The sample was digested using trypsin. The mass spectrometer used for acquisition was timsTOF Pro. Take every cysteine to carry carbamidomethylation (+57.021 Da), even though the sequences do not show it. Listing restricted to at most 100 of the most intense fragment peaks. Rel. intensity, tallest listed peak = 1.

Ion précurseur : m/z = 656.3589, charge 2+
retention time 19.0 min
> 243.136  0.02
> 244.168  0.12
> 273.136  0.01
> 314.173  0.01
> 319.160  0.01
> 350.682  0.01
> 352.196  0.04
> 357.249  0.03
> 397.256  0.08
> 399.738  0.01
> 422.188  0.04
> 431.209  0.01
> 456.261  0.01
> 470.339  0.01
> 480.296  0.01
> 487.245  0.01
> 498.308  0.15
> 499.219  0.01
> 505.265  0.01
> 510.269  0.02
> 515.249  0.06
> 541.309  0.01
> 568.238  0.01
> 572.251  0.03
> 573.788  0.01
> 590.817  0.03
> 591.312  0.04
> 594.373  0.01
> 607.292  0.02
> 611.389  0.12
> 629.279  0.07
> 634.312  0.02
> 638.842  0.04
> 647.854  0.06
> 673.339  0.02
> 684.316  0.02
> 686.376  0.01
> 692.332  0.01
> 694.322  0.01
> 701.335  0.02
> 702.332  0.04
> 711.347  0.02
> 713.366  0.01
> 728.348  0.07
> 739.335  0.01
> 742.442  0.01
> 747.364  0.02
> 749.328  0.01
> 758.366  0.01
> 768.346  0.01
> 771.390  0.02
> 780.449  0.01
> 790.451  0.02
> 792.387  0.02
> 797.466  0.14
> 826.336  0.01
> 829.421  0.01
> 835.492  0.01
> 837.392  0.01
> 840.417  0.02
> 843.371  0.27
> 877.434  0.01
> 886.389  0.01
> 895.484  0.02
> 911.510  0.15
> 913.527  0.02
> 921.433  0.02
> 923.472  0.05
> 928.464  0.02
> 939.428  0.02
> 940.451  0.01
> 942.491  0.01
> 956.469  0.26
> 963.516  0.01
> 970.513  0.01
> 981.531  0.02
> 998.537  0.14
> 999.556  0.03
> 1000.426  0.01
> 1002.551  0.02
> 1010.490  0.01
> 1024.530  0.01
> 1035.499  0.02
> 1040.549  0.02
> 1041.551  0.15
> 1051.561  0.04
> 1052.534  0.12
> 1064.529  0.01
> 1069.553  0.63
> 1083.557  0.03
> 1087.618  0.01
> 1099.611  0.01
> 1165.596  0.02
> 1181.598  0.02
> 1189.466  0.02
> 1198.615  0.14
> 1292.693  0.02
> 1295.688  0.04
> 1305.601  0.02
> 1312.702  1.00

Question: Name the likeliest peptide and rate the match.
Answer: LEASNWLTHIK
Confidence: confident
Other contenders: n/a

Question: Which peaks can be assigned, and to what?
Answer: 243.136 (b2) | 314.173 (b3) | 397.256 (y3) | 456.261 (y7²⁺) | 480.296 (y4-H2O) | 498.308 (y4) | 515.249 (b5) | 590.817 (y10-H2O²⁺) | 591.312 (y10-NH3²⁺) | 611.389 (y5) | 647.854 (prec-NH3²⁺) | 701.335 (b6) | 780.449 (y6-NH3) | 797.466 (y6) | 911.510 (y7) | 981.531 (y8-NH3) | 998.537 (y8) | 1024.530 (a9) | 1035.499 (b9-NH3) | 1051.561 (y9-H2O) | 1052.534 (b9) | 1165.596 (b10) | 1181.598 (y10-NH3) | 1198.615 (y10)
Probably mixed in: GRDWNVDLIPK [z=2] - 244.168 (y2) | 357.249 (y3) | 470.339 (y4) | 629.279 (b5) | 728.348 (b6) | 1069.553 (b9)